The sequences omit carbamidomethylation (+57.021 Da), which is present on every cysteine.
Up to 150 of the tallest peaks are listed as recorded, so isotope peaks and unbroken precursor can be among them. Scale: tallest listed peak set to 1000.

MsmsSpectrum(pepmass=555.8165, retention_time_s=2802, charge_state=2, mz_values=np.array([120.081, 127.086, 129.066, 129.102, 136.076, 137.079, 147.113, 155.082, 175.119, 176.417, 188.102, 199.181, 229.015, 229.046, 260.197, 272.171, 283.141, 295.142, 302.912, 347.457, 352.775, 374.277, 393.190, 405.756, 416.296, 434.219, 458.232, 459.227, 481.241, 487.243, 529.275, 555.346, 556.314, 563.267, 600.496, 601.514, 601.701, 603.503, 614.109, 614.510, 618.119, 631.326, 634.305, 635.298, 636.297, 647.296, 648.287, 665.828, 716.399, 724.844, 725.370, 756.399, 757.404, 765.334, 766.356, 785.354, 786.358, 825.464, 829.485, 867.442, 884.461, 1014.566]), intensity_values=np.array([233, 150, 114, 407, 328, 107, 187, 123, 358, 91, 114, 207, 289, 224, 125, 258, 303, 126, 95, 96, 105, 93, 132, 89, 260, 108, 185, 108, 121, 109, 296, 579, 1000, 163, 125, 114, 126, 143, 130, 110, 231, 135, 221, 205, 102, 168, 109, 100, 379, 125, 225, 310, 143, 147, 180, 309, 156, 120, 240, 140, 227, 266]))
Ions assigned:
m/z 175.119: y1+
m/z 272.171: y2+
m/z 458.232: y4+
m/z 529.275: y5+
m/z 756.399: y7+
m/z 884.461: y8+
m/z 867.442: y8-NH3+
m/z 434.219: y8-NH3++
m/z 199.181: a2+
m/z 757.404: y7+ isotope
Possible identities:
* ILQNLAGEPR: 0.99
Mods: none; Elemental formula: C48H83N15O15; Calculated mass: 1109.6193 Da; Mass error: -0.8 ppm; Share of listed intensity explained: 18%; Backbone bonds with an ion: 6 of 9; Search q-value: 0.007; Neutral mass: 1109.618 Da

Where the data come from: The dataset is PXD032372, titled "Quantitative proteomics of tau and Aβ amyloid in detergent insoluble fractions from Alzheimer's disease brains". Taxon: Homo sapiens. Conditions of this sample: material: frontal cortex; clinical group: Alzheimer's disease. The protease used was trypsin. Spectra from Orbitrap Eclipse, fragmentation method HCD.